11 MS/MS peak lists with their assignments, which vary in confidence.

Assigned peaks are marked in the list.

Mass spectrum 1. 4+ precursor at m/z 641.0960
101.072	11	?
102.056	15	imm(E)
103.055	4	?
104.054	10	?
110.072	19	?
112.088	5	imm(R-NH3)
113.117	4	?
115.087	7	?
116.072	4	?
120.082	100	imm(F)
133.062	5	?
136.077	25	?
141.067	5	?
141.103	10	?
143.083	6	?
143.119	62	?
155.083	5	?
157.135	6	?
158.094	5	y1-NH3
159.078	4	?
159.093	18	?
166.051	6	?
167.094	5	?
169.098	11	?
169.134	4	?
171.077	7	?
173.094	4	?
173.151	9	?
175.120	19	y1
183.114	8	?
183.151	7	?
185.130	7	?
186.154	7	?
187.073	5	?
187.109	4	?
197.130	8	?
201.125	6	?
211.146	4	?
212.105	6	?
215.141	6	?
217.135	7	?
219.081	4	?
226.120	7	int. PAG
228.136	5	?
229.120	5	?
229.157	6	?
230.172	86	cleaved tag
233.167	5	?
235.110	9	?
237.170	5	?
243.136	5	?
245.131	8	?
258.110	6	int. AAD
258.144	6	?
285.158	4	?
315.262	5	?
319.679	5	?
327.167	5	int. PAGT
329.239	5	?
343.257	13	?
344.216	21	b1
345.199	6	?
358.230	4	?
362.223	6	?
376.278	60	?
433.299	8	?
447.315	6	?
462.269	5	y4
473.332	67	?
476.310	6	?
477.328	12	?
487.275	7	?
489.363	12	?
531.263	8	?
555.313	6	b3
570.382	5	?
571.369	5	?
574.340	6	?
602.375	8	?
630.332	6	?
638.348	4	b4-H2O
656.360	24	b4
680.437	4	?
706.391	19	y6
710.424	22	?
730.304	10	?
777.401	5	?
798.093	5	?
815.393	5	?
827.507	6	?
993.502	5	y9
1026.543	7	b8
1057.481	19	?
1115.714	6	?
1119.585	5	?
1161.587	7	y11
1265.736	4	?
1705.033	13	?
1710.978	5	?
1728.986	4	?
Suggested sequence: (+229.16)-NPNTLAADFIIPAGTEPFVSTR with an M+1 precursor
Certainty: 90%
Order not shown by the fragments: P2-N3, L5-D8, F9-I11, P12-A13, G14-E16, P17-F18, V19-T21

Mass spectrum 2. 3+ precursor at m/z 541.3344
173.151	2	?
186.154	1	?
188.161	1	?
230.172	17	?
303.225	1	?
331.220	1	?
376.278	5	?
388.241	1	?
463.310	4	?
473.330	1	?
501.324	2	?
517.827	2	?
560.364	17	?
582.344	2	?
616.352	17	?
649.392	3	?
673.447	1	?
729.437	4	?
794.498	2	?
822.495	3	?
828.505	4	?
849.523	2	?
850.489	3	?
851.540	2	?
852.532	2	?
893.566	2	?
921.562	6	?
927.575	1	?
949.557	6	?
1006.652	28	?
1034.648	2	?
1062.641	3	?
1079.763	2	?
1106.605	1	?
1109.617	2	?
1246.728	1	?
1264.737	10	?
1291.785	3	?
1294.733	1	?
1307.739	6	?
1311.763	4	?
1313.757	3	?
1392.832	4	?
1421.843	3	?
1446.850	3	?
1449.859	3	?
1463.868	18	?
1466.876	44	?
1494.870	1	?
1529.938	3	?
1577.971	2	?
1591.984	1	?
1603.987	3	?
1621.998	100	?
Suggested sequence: unknown

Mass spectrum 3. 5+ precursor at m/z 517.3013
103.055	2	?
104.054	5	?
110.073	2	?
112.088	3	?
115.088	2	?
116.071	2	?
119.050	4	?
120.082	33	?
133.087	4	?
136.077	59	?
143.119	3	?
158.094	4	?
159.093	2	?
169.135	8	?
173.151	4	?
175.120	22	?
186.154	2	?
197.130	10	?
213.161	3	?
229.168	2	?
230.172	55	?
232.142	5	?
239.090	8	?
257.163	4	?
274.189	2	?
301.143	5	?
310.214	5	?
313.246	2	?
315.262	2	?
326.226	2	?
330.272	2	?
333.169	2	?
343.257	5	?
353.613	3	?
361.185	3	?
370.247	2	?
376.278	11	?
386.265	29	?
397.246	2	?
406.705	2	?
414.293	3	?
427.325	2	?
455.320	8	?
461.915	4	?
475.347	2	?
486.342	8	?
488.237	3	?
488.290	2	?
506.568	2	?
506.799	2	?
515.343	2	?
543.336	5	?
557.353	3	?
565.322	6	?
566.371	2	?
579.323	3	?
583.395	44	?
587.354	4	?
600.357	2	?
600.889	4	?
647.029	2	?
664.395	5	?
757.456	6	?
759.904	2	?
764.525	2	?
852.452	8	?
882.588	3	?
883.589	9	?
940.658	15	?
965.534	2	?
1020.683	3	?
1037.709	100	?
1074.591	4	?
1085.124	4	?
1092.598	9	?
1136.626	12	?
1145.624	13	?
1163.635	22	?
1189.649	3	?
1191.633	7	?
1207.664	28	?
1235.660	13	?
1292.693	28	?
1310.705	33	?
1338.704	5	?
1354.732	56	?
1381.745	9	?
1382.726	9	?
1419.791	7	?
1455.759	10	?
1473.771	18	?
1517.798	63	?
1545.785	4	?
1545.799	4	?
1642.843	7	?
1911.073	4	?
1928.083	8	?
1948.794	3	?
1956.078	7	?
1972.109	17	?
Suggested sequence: unassigned

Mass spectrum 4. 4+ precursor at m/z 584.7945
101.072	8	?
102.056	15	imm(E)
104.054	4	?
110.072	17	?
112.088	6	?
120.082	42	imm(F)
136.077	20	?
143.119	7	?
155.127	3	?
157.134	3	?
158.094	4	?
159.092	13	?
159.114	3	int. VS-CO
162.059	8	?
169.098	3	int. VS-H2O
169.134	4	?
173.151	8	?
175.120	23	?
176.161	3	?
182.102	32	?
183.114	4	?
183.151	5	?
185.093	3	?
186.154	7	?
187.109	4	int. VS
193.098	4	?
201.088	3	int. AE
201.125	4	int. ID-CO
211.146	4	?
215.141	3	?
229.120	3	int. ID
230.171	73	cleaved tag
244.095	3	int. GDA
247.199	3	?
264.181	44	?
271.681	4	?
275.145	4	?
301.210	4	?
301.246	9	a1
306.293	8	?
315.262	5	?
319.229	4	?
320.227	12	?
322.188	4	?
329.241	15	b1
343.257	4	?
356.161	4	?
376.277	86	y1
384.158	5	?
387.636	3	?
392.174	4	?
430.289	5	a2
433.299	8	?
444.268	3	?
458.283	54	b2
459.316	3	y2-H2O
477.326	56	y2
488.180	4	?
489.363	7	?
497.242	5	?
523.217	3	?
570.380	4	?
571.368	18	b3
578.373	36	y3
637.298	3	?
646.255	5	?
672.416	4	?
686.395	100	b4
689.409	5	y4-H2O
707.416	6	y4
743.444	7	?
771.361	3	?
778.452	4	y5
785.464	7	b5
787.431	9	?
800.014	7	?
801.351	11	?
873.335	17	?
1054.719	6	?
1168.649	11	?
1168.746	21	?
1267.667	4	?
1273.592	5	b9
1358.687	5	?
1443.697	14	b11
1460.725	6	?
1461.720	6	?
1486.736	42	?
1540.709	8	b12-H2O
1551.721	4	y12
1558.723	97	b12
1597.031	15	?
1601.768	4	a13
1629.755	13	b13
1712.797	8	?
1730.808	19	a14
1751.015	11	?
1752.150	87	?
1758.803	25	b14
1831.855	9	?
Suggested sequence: (+229.16)-VEIDVSSFEIGDAETTK(+229.16) with a calcium ion in place of two protons (+37.947 Da); the site is not settled
Certainty: 90%

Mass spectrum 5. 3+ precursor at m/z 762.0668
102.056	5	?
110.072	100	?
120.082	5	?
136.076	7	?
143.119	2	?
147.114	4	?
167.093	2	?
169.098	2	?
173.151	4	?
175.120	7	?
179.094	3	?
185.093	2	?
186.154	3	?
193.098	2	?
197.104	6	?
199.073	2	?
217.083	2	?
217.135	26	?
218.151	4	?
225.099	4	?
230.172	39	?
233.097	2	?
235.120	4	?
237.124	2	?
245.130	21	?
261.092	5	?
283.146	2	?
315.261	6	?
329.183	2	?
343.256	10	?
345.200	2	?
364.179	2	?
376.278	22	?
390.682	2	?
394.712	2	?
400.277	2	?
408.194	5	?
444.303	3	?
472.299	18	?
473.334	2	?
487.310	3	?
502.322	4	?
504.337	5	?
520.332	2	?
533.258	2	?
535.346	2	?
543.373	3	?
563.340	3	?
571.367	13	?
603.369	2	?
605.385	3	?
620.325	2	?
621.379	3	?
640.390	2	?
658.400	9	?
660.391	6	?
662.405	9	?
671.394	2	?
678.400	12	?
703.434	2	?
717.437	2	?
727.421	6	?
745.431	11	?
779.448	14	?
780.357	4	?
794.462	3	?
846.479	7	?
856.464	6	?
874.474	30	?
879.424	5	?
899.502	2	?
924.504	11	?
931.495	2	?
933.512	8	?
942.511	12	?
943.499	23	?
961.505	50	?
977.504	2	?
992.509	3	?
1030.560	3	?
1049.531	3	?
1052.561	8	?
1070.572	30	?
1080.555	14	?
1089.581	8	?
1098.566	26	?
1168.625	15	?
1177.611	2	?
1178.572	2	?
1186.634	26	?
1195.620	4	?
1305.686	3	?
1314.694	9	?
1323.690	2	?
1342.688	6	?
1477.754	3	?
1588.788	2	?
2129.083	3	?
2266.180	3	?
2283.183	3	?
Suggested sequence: no reliable match

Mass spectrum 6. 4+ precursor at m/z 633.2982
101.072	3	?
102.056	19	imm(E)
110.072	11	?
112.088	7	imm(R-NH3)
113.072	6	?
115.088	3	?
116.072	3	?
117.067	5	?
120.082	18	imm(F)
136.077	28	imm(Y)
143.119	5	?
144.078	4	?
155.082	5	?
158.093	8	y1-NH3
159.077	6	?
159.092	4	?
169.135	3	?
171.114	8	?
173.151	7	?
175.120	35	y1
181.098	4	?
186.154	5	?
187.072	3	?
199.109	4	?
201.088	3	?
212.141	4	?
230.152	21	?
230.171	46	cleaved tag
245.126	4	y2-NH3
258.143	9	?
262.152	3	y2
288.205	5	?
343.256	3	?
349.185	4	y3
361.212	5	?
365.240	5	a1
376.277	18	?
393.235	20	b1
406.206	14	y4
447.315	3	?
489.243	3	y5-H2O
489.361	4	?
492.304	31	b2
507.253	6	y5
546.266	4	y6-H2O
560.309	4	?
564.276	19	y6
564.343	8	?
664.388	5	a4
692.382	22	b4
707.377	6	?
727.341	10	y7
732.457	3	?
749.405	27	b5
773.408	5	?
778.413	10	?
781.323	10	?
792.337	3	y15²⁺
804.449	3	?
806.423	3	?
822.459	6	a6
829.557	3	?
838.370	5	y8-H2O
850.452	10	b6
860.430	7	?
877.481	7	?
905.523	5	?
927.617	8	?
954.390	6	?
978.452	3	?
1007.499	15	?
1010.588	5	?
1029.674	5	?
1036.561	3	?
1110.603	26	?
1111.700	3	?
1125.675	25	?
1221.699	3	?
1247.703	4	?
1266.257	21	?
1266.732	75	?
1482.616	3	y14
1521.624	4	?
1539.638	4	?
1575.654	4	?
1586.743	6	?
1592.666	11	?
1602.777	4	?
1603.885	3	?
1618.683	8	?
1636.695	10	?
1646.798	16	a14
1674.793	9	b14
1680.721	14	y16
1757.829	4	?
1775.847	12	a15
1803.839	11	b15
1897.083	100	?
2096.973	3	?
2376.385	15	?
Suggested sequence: (+229.16)-YVAEGTPTVVFGGEEYGTGSSR with a potassium ion in place of a proton (+37.956 Da) (unlocalised)
Certainty: 90%

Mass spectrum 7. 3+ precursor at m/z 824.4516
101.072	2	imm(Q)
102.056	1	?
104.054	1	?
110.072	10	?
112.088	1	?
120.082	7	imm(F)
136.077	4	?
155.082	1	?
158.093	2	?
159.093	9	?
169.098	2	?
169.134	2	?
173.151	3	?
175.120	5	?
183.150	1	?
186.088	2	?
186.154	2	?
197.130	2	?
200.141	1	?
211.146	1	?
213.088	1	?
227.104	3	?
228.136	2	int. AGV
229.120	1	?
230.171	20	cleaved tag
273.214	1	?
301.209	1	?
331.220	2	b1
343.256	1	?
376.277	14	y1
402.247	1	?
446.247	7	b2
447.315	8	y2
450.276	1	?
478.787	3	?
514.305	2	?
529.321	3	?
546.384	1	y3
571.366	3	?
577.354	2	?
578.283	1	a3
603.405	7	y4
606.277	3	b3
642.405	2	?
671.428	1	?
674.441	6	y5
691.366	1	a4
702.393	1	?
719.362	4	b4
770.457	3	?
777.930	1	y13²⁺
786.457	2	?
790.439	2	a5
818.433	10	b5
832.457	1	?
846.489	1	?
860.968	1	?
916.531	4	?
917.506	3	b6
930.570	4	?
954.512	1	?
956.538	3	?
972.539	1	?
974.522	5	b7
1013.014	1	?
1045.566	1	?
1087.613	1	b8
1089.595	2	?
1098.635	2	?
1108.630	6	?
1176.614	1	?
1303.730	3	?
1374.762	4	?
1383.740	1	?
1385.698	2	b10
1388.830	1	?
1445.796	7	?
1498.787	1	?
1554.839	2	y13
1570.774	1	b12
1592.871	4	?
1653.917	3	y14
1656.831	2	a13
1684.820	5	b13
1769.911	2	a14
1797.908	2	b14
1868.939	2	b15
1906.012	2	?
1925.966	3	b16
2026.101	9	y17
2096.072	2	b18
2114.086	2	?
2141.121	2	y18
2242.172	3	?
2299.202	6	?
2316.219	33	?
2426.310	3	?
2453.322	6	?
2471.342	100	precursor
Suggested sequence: (+229.16)-TDC(+57.02)LVVGLFEGQNLAGVAK(+229.16), carrying a sodium ion in place of a proton (+21.982 Da) at an undetermined site
Certainty: 90%

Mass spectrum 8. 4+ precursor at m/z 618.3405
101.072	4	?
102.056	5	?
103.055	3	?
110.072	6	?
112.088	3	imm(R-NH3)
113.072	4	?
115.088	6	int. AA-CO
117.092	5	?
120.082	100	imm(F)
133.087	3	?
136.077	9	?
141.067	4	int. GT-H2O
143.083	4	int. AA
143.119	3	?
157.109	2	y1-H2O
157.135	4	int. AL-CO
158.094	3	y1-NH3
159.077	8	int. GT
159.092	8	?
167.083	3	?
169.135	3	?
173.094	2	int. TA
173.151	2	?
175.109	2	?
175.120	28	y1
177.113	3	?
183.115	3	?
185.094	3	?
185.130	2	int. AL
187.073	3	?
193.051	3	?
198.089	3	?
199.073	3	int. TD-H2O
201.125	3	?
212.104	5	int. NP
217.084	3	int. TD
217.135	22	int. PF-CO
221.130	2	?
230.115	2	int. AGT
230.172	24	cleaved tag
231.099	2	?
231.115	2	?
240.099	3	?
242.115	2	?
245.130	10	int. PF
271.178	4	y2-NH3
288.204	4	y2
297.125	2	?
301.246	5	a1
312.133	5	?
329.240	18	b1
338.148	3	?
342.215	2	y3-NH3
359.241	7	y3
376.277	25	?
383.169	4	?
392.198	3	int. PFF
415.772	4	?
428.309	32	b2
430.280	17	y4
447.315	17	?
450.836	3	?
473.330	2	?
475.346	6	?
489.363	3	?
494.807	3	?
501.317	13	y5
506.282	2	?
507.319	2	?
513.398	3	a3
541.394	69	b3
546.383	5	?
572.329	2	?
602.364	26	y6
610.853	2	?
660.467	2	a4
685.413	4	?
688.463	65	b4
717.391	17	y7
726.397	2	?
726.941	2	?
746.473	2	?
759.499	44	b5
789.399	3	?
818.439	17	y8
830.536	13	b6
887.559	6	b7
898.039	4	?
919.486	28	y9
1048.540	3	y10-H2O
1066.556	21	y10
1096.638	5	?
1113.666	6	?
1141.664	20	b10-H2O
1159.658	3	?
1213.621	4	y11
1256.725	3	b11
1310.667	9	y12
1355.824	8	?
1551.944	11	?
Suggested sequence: (+229.16)-VVIFAAGTGNPFFTTDTAAALR with an M+1 precursor
Certainty: 99%
Order not shown by the fragments: T8-N10

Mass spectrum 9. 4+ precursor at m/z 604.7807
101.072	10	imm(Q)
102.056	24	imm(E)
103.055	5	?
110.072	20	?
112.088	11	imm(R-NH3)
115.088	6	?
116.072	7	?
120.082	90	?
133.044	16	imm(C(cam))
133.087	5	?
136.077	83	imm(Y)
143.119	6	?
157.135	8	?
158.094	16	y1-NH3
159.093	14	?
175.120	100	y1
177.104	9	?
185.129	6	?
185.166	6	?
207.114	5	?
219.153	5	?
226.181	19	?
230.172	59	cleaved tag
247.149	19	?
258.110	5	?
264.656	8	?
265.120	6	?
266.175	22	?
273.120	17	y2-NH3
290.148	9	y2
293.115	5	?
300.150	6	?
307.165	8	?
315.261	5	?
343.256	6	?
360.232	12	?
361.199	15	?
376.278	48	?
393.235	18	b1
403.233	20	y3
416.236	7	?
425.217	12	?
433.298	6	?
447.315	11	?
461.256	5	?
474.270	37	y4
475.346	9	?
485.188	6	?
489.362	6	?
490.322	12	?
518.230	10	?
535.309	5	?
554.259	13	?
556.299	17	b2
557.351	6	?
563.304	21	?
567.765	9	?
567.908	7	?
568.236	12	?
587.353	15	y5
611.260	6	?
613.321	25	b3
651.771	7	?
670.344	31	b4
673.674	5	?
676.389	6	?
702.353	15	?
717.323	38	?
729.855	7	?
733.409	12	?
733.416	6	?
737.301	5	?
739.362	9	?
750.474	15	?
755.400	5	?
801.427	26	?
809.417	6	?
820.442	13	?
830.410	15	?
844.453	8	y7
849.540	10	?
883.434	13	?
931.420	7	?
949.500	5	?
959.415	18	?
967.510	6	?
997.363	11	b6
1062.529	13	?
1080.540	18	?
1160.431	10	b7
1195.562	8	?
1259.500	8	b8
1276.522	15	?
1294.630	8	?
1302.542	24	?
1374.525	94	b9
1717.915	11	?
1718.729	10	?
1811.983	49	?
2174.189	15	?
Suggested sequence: (+229.16)-YYGGC(+57.02)EYVDVVEQLAIDR with a calcium ion in place of two protons (+37.947 Da); the site is not settled
Certainty: 90%

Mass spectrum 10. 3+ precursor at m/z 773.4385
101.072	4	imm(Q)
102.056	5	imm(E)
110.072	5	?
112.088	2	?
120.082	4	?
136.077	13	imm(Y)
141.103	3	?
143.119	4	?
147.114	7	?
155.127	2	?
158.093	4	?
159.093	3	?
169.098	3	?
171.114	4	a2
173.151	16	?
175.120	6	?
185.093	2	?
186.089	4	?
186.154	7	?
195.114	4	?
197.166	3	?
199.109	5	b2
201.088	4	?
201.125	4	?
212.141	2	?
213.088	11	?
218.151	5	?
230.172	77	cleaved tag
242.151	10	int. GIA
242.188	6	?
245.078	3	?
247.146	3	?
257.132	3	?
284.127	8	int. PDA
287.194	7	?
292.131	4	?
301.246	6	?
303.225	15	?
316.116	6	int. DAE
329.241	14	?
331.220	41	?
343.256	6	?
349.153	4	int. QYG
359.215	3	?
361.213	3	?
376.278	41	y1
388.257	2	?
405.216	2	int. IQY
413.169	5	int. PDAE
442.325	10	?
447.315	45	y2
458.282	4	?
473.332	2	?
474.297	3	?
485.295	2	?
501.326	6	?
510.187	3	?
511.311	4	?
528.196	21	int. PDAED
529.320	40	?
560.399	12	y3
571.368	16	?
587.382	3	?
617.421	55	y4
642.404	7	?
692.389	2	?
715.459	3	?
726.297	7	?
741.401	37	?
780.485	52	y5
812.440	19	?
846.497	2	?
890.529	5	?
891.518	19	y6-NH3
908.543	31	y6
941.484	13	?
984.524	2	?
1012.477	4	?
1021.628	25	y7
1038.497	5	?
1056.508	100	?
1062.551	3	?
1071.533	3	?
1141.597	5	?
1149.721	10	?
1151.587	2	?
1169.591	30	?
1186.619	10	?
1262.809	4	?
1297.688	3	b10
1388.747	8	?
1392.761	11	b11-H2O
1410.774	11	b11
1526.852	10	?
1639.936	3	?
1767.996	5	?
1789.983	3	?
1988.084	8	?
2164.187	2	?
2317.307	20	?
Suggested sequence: TPTPDAEDIK(+229.16)IQYGIAK(+229.16)
Certainty: 99%
Order not shown by the fragments: T1-P2, T3-K10

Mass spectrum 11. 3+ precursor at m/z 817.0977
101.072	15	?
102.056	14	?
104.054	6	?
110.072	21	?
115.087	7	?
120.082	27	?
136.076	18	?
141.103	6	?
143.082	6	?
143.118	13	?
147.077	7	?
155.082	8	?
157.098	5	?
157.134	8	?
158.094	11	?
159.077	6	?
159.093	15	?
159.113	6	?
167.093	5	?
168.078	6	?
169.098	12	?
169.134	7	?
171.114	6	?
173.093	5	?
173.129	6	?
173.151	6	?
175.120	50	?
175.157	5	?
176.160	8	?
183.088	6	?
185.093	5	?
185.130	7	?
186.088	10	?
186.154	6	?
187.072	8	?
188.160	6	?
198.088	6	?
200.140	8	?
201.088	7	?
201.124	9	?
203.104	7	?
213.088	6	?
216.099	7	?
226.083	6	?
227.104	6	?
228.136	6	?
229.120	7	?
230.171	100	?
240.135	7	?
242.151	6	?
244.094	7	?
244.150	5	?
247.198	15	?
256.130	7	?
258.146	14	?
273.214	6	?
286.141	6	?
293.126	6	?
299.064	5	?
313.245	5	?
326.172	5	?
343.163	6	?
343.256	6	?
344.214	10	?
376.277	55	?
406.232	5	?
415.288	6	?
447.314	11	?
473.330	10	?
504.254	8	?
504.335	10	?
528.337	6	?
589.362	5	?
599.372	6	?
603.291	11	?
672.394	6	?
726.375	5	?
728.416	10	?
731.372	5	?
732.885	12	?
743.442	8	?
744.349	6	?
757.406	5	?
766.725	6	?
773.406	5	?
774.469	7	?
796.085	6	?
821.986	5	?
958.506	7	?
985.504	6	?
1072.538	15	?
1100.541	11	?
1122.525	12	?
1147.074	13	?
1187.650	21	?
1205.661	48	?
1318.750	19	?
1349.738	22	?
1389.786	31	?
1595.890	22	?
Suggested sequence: none found

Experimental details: Organism of origin: Cupriavidus necator H16. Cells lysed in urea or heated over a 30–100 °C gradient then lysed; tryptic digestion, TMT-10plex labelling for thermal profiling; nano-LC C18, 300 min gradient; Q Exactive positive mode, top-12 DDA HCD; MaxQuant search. The protease here was trypsin. Run on Q Exactive. Charge deconvolution was applied to those fragments whose charge was readable.